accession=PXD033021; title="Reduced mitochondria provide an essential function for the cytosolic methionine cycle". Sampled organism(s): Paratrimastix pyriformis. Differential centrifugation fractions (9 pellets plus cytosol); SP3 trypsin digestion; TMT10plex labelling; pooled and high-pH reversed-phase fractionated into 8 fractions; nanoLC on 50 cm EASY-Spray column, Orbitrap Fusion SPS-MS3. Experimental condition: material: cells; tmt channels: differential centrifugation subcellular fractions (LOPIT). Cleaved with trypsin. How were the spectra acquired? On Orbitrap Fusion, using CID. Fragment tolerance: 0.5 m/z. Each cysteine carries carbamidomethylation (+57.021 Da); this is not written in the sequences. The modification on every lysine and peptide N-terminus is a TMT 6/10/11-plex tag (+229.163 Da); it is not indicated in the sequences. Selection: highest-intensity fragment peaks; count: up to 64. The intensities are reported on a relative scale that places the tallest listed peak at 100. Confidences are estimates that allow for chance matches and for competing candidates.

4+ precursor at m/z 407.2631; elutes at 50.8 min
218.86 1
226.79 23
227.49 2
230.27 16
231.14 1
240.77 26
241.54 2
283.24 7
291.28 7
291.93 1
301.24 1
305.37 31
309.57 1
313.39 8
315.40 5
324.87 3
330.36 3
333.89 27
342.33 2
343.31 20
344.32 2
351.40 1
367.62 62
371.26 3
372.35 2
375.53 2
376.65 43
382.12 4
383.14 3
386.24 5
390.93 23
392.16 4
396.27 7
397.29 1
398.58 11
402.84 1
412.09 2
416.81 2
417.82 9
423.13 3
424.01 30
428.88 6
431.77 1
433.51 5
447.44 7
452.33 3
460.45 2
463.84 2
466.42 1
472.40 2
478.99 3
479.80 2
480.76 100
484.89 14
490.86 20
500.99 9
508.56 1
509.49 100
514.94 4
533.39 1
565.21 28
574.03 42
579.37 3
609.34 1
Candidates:
1) IHEGNLKK | confident
Modifications: only the fixed ones
Formula: C65[13C]12H131N16[15N]3O18
Calculated mass: 1625.0233 Da
Mass error: -0.0 ppm
Matched intensity: 64%
Labelled peaks: y5++ = 509.49 | b2 = 480.76 | y2++ = 367.62 | y1 = 376.65 | y6++ = 574.03 | b3++ = 305.37 | y3++ = 424.01 | y6-H2O++ = 565.21 | b4++ = 333.89 | b5++ = 390.93